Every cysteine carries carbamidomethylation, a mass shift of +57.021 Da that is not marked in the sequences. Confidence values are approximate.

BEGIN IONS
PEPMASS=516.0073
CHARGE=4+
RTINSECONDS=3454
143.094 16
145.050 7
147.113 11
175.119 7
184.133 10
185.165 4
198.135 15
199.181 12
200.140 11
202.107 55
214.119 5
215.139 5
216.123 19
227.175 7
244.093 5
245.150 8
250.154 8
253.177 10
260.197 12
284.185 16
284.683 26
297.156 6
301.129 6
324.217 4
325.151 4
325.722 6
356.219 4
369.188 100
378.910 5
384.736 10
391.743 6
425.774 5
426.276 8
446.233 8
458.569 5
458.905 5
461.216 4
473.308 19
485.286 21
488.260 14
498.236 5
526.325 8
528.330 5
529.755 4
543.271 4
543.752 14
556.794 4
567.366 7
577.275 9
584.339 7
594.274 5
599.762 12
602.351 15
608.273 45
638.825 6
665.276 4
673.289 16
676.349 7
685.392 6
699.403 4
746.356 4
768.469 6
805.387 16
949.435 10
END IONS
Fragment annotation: 147.113 y1 +K, 260.197 y2 +I, 473.308 y5 +GGV, 602.351 y6 +E, 488.260 y9 2+ +EMI, 556.794 y10 2+ +H, 673.289 b6, 949.435 b8 +LY, 543.752 b9 2+ +H, 608.273 b10 2+ +E, 584.339 y6-H2O, 369.188 b3-H2O, 599.762 b10-NH3 2+, 665.276 b11-NH3 2+, 214.119 internal-GGV, 244.093 internal-EGG
Peptide call: TREGNDLYHEMIEGGVIK - 90%
Modified residues: none
Precursor mass error: +0.2 ppm
Bonds covered: 8 of 17
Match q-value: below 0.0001
Protein: ATP synthase subunit beta (Esi_0327_0021, D7FXG1)
Organism: Ectocarpus siliculosus
Observed mass: 2060.000 Da
Order not fixed by the main ion series: T1-D6, L7-Y8, M11-I12, G14-V16

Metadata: Sample source (organism): Ectocarpus siliculosus. Digest: trypsin. Fragment spectra were generated by HCD and measured on Q Exactive HF-X.